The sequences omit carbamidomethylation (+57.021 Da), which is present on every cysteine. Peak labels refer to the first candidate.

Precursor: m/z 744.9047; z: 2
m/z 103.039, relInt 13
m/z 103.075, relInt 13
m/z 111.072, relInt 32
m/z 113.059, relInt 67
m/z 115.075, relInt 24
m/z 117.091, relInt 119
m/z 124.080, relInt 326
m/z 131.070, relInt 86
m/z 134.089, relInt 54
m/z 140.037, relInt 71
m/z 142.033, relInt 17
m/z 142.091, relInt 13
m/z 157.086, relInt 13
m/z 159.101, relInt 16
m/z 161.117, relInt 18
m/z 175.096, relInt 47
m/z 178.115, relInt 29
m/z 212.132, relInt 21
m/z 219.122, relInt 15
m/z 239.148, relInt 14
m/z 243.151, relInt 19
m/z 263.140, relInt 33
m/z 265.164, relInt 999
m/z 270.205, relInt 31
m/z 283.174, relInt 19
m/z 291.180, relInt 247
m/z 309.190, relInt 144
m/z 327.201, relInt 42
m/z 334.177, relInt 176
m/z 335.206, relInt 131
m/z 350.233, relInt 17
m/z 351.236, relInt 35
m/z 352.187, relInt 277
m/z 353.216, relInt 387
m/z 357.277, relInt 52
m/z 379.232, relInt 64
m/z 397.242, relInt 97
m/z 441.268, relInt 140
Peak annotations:
b3-H2O+ 353.216
Top candidate: KLESAQKNLENSK
Confidence: low
Measured neutral mass: 1487.795 Da

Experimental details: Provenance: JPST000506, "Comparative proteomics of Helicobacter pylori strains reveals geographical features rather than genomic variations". Sample conditions: organism: Helicobacter pylori. Proteolytic enzyme: trypsin.